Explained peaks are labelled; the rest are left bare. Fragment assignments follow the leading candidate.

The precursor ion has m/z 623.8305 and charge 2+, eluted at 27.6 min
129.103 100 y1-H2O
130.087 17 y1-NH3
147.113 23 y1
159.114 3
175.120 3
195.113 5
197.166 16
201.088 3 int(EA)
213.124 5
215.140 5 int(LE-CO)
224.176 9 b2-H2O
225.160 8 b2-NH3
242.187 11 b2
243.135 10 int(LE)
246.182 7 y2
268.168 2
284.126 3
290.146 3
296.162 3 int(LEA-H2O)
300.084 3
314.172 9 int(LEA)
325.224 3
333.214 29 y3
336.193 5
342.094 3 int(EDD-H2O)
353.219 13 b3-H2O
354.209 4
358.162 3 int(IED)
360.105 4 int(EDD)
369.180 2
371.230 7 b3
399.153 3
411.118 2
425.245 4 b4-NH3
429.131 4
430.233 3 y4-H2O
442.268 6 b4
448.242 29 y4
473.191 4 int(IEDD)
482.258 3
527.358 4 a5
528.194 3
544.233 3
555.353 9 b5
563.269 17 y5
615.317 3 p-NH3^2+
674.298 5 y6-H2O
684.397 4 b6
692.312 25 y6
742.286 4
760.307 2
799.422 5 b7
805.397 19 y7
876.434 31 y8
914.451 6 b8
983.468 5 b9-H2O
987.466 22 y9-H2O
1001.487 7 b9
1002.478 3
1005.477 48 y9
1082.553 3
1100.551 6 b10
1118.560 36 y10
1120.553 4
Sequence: KLEAIEDDSVK
Confidence: 0.99
Close rivals: none found
Modifications: none
Formula: C53H91N13O21
Calculated mass: 1245.6452 Da
Organism: Homo sapiens
Precursor neutral mass: 1245.646 Da

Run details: The origin of the sample is Homo sapiens. Fragmentation mode: HCD.